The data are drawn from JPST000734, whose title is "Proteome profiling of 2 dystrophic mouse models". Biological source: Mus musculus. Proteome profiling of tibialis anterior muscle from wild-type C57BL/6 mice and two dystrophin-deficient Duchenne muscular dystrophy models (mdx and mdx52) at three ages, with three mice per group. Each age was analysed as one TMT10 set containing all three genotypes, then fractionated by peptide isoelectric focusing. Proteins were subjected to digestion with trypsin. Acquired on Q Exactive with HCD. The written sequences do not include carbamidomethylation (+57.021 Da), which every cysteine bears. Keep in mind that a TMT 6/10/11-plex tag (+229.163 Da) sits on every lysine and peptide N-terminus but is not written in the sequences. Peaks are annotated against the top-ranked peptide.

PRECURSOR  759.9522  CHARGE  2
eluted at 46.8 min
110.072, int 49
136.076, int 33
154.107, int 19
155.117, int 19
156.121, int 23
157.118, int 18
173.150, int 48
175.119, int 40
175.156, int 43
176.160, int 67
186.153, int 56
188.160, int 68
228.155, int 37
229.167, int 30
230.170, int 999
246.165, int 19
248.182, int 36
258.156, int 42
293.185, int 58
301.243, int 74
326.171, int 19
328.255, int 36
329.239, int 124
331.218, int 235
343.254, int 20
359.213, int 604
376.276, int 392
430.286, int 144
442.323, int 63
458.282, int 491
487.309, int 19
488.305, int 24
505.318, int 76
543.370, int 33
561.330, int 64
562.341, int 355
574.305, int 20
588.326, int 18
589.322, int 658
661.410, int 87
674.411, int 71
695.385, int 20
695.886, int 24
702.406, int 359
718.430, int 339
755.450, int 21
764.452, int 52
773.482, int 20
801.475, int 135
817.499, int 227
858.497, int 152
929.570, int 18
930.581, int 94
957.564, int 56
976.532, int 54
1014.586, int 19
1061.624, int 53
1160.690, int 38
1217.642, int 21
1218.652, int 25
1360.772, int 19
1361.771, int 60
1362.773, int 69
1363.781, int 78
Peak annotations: y1 376.276 | y2 505.318 | y3 562.341 | y4 661.410 | y5 718.430 | y6 817.499 | y7 930.581 | y8 1061.624 | y9 1160.690 | b1 359.213 | b2 458.282 | b3 589.322 | b4 702.406 | b5 801.475 | b6 858.497 | b7 957.564 | b8 1014.586 | y2-H2O 487.309 | a1 331.218 | a2 430.286 | a3 561.330 | a4 674.411 | a5 773.482 | a7 929.570 | intact tag 230.170
Possible peptides:
#1 EVMIVGVGEK (almost certain, 99%)
PTMs: only the fixed ones; Monoisotopic mass: 1517.8893 Da; Error: +0.4 ppm; Protein match: ATP synthase F(1) complex subunit gamma, mitochondrial (Atp5f1c, Q91VR2); Location: 127-136